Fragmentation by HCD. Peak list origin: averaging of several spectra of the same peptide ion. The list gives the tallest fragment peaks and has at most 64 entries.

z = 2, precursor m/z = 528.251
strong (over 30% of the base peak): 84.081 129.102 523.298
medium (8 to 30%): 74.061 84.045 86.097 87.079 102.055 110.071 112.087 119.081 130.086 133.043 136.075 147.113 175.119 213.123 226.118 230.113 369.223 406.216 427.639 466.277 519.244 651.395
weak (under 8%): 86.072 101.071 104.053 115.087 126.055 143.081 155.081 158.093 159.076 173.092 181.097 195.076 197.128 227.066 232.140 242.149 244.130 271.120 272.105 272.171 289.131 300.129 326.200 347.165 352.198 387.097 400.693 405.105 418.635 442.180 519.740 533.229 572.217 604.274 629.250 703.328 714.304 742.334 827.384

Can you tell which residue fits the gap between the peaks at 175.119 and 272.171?
The difference is 97.052, which corresponds to proline (P), residue mass 97.053.

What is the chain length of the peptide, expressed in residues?
9 residues in total.

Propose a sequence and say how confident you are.
EDC[Carbamidomethyl]KGPPPR, 0.99

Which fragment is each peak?
84.045 is immonium E-H2O | 84.081 is immonium K-NH3 | 102.055 is a1 | 112.087 is immonium R-NH3 | 133.043 is immonium C(cam) | 158.093 is y1-NH3 | 175.119 is y1 | 227.066 is b2-H2O | 272.171 is y2 | 326.200 is y6^2+ | 352.198 is y3-NH3 | 369.223 is y3 | 387.097 is b3-H2O | 405.105 is b3 | 406.216 is y7^2+ | 466.277 is y4 | 519.244 is prec-H2O^2+ | 519.740 is prec-NH3^2+ | 523.298 is y5 | 572.217 is b5-H2O | 651.395 is y6

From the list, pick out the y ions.
y1, y2, y3, y4, y5, y6 and y7.

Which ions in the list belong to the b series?
b3.

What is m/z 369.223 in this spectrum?
The m/z 369.223 peak is y3, meaning the last 3 residues (PPR), charge 1+.